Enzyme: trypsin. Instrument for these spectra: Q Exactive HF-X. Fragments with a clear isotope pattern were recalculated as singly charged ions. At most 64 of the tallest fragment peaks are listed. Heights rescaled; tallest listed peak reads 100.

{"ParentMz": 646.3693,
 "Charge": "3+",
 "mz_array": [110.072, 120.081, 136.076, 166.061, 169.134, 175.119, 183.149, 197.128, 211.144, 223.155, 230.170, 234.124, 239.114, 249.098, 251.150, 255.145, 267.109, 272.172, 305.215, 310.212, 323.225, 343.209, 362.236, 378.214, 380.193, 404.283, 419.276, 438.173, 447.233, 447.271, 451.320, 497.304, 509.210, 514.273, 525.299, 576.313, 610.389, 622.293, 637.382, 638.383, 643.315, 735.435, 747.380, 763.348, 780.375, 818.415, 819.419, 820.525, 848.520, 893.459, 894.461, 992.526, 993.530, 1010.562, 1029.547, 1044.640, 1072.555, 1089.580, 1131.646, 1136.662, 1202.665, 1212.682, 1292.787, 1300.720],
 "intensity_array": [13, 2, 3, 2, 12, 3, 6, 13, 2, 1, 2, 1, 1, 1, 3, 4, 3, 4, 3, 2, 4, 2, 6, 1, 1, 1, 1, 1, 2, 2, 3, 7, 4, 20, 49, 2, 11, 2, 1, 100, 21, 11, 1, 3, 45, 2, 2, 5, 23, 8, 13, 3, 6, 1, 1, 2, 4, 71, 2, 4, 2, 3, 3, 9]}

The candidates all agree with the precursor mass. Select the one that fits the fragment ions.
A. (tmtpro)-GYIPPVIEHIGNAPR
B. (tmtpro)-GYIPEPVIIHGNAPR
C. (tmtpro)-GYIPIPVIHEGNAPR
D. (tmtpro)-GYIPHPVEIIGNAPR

The answer is C. Matched b and y ions per candidate: 12 for A, 9 for B, 17 for C and 9 for D.

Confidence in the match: very high
Marked peaks: b(3) (638.38); y(10) (1089.58); b(2) (525.30); y(7) (780.38); b(5) (848.52); y(6) (643.32); y(5) (514.27); H immonium (110.07); internal PV (197.13); internal PV-CO (169.13); b(4) (735.44); a(3) (610.39); y(8) (893.46); a(2) (497.30); b(1) (362.24); internal IP-CO (183.15); a(5) (820.53); y(2)-NH3 (255.15); y(10)-NH3 (1072.56); y(2) (272.17); y(1) (175.12); internal IH (251.15); y(9) (992.53); whole tag (305.22); Y immonium (136.08); internal HE (267.11); y(7)-NH3 (763.35); y(11) (1202.67); internal IPV (310.21); y(3) (343.21); y(8) 2+ (447.23); internal IP (211.14); internal PVIH (447.27); internal PVIHE (576.31); b(7) (1044.64); internal HE-CO (239.11); internal HE-H2O (249.10); internal IH-CO (223.16); internal IHE (380.19); internal HEGN (438.17)